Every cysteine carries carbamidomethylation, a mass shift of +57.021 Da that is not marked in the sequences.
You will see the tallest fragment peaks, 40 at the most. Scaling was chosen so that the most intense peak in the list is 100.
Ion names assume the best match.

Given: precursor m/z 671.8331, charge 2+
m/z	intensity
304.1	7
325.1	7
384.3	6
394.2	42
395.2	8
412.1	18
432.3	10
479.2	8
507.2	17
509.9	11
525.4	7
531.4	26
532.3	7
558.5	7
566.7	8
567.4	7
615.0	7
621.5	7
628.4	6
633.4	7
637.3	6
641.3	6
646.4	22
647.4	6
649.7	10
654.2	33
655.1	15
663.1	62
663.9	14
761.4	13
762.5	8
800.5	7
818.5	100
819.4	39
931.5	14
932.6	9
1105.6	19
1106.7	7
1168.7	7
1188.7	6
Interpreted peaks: 304.1 is y2 | 325.1 is b3 | 384.3 is a4 | 394.2 is b4-H2O | 412.1 is b4 | 432.3 is y3 | 507.2 is b5-H2O | 509.9 is y9 2+ | 525.4 is b5 | 531.4 is y4 | 532.3 is y4 isotope | 566.7 is y10 2+ | 628.4 is y5-H2O | 646.4 is y5 | 647.4 is y5 isotope | 663.1 is prec-H2O 2+ | 761.4 is y6 | 800.5 is y7-H2O | 818.5 is y7 | 819.4 is y7 isotope | 931.5 is y8 | 932.6 is y8 isotope | 1168.7 is b11
Leading candidate: [-17.0265]-QVNSLGDDVKER
Posterior probability: 0.99
Mods: cyclisation to pyroglutamate on the N-terminus; Chemical formula: C55H91N17O22; Monoisotopic mass: 1341.6525 Da; Error: -0.6 ppm; Protein: Uncharacterized protein (NWMN_0948, A0A0H3KFN5); Residues: 93-104; Precursor neutral mass: 1341.652 Da; Order not fixed by the main ion series: Q1-V2

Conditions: Taxonomy: Staphylococcus aureus subsp. aureus str. Newman. The proteins were cleaved with trypsin. Method used for fragmentation: CID. MS2 resolution: low (0.5 m/z tolerance).